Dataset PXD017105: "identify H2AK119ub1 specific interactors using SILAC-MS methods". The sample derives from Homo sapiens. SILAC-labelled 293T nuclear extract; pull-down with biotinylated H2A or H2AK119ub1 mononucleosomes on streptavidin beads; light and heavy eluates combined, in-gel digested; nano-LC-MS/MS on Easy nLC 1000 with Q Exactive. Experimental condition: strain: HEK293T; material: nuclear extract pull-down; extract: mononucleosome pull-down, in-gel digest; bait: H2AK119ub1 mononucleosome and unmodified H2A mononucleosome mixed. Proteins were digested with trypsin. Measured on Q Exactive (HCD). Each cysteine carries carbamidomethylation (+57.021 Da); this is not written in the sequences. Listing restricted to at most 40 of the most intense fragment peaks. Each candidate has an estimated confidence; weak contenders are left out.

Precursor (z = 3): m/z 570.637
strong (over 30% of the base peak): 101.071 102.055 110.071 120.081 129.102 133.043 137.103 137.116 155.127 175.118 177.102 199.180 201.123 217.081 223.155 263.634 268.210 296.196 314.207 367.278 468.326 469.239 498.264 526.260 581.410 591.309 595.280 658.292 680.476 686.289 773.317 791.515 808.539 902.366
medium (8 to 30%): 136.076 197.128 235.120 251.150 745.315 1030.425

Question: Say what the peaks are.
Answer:
  155.127 y1
  268.210 y2
  367.278 y3
  468.326 y4
  581.410 y5
  680.476 y6
  808.539 y7
  469.239 b4
  235.120 b4^2
  526.260 b5
  263.634 b5^2
  686.289 b6
  773.317 b7
  902.366 b8
  1030.425 b9
  137.116 y1-H2O
  791.515 y7-NH3
  498.264 a5
  658.292 a6
  201.123 internal TV
  217.081 internal SE
  296.196 internal VLT-H2O
  314.207 internal VLT
  101.071 imm. Q
  102.055 imm. E
  133.043 imm. C(cam)

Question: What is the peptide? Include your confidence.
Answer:
  SR(+10.01)SQGCSEQVLTVLK(+8.01)	firm

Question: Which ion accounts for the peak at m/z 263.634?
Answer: The ion observed at m/z 263.634 is b5^2. It represents the first 5 residues (SRSQG), charge 2+.

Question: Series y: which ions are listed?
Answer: y1, y2, y3, y4, y5, y6 and y7.